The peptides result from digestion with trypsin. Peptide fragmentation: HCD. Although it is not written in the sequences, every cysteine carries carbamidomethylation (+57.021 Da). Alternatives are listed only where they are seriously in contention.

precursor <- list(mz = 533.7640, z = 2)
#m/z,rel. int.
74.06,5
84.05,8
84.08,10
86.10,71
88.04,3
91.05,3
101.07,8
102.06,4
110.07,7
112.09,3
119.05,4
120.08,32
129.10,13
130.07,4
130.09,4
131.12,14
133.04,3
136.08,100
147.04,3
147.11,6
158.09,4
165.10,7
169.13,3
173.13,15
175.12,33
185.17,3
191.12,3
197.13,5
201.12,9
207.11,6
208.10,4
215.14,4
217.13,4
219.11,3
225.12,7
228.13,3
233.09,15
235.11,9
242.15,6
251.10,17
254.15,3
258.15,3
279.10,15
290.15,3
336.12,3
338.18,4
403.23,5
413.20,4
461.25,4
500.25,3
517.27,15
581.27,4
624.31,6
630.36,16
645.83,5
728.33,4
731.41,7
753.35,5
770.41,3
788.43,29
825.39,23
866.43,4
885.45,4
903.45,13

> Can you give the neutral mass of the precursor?
Computed: 1065.513 Da. Method: (m/z − 1.00728) × 2.

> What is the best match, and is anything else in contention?
YN(+0.98)GTLNLDR
Reliability: 99%
Could also be: n/a

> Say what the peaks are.
136.08: immonium Y, 86.10: immonium L/I, 175.12: y1, 788.43: y7, 251.10: a2, 630.36: y5, 279.10: b2, 517.27: y4, 903.45: y8, 731.41: y6, 197.13: int. TL-H2O, 74.06: immonium T, 403.23: y3, 885.45: y8-H2O, 215.14: int. TL, 158.09: y1-NH3, 112.09: immonium R-NH3, 336.12: b3, 88.04: immonium D, 290.15: y2, 500.25: y4-NH3, 228.13: int. LN, 770.41: y7-H2O

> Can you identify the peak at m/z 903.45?
m/z 903.45 is due to y8, that is, the last 8 residues (NGTLNLDR), charge 1+.

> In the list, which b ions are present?
b2 and b3.